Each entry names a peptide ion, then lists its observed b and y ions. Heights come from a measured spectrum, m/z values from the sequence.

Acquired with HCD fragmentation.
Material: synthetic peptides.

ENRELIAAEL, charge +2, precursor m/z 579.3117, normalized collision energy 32
897.479|1000 b8
826.442|740 b7
132.102|610 y1
755.405|600 b6
1026.521|500 b9
642.321|320 b5
261.145|120 y2
413.725|90 b7^2+
529.237|80 b4
332.182|50 y3
321.664|40 b5^2+

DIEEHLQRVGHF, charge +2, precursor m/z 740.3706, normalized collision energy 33
856.479|1000 y7
743.395|960 y6
497.272|790 y8^2+
229.118|650 b2
993.538|640 y8
624.262|580 b5
615.336|510 y5
626.315|500 y10^2+
303.145|490 y2
657.831|440 b11^2+
360.167|390 y3
358.161|360 b3
1177.596|350 b10
561.794|280 y9^2+
737.346|270 b6
682.857|260 y11^2+
166.086|250 y1
1122.580|240 y9
459.235|210 y4
1021.506|210 b8
1251.623|170 y10
589.302|140 b10^2+
1120.575|130 b9
487.203|100 b4
865.405|70 b7
428.743|40 y7^2+

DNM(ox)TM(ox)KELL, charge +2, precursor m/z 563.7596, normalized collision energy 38
132.102|1000 y1
230.077|620 b2
245.186|400 y2
377.113|340 b3
882.333|290 b7
502.324|200 y4
478.160|170 b4
625.196|110 b5
649.359|70 y5
753.291|70 b6
441.670|30 b7^2+
995.417|20 b8
374.229|10 y3

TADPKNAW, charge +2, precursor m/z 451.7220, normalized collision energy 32
615.325|1000 y5
173.092|660 b2
205.097|280 y1
288.119|190 b3
518.272|170 y4
730.352|130 y6
308.166|90 y5^2+
698.347|90 b7
390.177|60 y3
276.134|50 y2
627.310|40 b6
801.389|40 y7
513.267|10 b5

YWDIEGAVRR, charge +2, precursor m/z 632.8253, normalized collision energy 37
175.119|1000 y1
400.741|690 y7^2+
465.177|420 b3
551.294|300 y9^2+
558.347|260 y5
350.150|250 b2
279.677|240 y5^2+
915.501|240 y8
687.390|220 y6
800.474|110 y7
458.254|100 y8^2+
344.198|90 y6^2+
1090.532|80 b9

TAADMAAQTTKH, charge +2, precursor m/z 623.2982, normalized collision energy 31
173.092|1000 b2
156.077|990 y1
756.400|700 y7
537.256|680 y10^2+
685.363|570 y6
1073.504|550 y10
1002.467|440 y9
359.156|420 b4
887.440|380 y8
572.774|280 y11^2+
244.129|270 b3
501.737|200 y9^2+
444.224|190 y8^2+
486.267|190 y4
284.172|140 y2
385.219|120 y3
490.197|120 b5
561.234|120 b6
378.704|60 y7^2+
632.271|60 b7
760.329|60 b8
861.377|30 b9
1090.520|30 b11

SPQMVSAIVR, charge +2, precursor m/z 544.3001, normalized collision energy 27
545.341|1000 y5
500.784|930 y9^2+
775.449|890 y7
644.409|870 y6
903.508|570 y8
185.092|320 b2
444.191|300 b4
313.151|250 b3
543.260|190 b5
458.309|180 y4
452.258|120 y8^2+
175.119|110 y1
387.271|100 y3
274.187|90 y2
322.708|20 y6^2+
630.292|20 b6
913.481|20 b9
701.329|10 b7
814.413|10 b8